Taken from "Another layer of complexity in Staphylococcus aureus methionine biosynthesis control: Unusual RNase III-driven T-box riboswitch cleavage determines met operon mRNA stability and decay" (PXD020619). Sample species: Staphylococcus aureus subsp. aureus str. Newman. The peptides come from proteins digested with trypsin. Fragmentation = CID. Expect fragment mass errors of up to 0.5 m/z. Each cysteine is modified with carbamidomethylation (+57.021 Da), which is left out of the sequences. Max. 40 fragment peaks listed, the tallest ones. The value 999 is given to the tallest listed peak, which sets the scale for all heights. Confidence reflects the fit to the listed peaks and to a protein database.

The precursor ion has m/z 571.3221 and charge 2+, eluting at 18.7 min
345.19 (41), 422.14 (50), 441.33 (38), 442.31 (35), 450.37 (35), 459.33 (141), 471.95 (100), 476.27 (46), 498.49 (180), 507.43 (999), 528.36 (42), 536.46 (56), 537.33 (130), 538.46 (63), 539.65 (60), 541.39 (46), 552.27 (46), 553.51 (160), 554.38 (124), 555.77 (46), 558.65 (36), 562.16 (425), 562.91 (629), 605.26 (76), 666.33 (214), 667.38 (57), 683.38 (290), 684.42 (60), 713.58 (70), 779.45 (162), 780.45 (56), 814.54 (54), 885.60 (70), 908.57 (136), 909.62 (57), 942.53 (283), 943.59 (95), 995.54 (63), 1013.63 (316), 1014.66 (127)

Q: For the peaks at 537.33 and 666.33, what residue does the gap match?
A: It works out to 129.00, which fits glutamate (E) (residue mass 129.04).

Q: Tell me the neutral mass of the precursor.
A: 1140.630 Da; that is (m/z − 1.00728) times 2.

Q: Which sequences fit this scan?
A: {"KAYLESFRK": 0.99}

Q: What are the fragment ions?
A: 507.43 y8++ | 562.16 prec-H2O++ | 1013.63 y8 | 942.53 y7 | 666.33 y5 | 498.49 b8++ or y8-H2O++ | 779.45 y6 | 459.33 b4-NH3 | 537.33 y4 | 1014.66 y8 isotope | 471.95 y7++ | 943.59 y7 isotope | 605.26 b5 | 538.46 y4 isotope | 667.38 y5 isotope | 780.45 y6 isotope | 476.27 b4 | 345.19 b3-H2O | 450.37 y3

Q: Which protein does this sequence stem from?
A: UPF0291 protein SAV1341 (SAV1341, P60074), residues 36 to 44.

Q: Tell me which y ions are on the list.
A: y3, y4, y5, y6, y7 and y8.